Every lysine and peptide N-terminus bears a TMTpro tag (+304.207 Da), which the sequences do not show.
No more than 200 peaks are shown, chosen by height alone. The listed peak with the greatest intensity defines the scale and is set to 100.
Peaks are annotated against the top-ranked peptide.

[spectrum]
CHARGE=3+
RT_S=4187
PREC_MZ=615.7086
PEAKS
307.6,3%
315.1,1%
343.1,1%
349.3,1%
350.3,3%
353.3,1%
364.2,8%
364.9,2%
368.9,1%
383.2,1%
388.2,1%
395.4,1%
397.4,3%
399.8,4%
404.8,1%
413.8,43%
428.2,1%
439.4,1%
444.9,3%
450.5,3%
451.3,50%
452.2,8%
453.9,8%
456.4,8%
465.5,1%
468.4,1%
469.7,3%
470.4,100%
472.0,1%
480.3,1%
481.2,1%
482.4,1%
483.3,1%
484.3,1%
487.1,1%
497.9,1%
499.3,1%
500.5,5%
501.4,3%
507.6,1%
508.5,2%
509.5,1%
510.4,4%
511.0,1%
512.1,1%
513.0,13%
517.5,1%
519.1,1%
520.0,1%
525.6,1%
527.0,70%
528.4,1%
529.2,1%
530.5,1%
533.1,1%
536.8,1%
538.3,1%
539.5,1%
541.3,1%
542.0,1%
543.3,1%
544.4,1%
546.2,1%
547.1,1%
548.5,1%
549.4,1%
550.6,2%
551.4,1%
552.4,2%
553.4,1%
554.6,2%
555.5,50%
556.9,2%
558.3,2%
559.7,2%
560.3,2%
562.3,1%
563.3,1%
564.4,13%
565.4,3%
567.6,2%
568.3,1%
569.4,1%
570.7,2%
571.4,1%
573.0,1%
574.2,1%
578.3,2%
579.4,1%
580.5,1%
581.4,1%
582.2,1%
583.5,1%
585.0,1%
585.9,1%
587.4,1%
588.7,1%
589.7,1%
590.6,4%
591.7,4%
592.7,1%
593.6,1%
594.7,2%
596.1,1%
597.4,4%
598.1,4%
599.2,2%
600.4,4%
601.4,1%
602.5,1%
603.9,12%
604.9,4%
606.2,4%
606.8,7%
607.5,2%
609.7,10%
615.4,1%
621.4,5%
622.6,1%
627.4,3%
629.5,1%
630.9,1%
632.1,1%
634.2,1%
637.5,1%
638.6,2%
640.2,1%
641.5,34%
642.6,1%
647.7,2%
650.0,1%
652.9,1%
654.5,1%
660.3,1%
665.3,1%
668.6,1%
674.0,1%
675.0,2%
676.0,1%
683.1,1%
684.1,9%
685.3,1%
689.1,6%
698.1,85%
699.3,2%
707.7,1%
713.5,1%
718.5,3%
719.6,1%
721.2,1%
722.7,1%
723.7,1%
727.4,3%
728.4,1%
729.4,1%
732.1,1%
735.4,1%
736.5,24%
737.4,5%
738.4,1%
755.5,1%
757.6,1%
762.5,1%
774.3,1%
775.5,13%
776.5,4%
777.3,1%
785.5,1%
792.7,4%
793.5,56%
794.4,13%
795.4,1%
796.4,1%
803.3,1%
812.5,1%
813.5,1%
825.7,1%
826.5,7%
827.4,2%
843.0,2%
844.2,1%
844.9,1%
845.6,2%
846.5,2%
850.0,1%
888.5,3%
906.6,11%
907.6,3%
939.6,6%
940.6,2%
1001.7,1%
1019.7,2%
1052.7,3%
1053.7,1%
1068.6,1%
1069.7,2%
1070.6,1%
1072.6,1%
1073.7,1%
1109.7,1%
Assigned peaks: [(451.3, "y1"), (564.4, "y2"), (621.4, "y3"), (736.5, "y4"), (793.5, "y5"), (906.6, "y6"), (453.9, "y6++"), (510.4, "y7++"), (307.6, "b3++"), (727.4, "b4"), (364.2, "b4++"), (826.5, "b5"), (413.8, "b5++"), (939.6, "b6"), (470.4, "b6++"), (1052.7, "b7"), (527.0, "b7++"), (555.5, "b8++"), (641.5, "b10++"), (698.1, "b11++"), (718.5, "y4-H2O"), (775.5, "y5-H2O"), (603.9, "b9-H2O++"), (609.7, "precursor-H2O+++"), (452.2, "y1 M+1"), (565.4, "y2 M+1"), (622.6, "y3 M+1"), (719.6, "y4-H2O M+1"), (728.4, "b4 M+1"), (737.4, "y4 M+1"), (794.4, "y5 M+1"), (827.4, "b5 M+1"), (907.6, "y6 M+1"), (940.6, "b6 M+1"), (1053.7, "b7 M+1")]
Best candidate: GHDIVLIGN[Deamidated]GLK [confident]
Formula: C71[13C]14H143N17[15N]4O23; Share of listed intensity explained: 71%; Backbone bonds with an ion: 9 of 11; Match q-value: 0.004; Source protein: Terribly reduced optic lobes, isoform BD (trol, A0ACD4DAU3); Location: 2499-2510; Protein's organism: Drosophila melanogaster

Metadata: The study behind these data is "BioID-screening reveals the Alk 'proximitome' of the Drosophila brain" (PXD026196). Organism of origin: Drosophila melanogaster. Experimental condition: material: larval brain; extract: streptavidin pull-down of biotinylated proteins. The digest was prepared with trypsin. Mass spectrometer Orbitrap Fusion Lumos, fragmentation CID. Fragment m/z values are accurate only to about 0.5.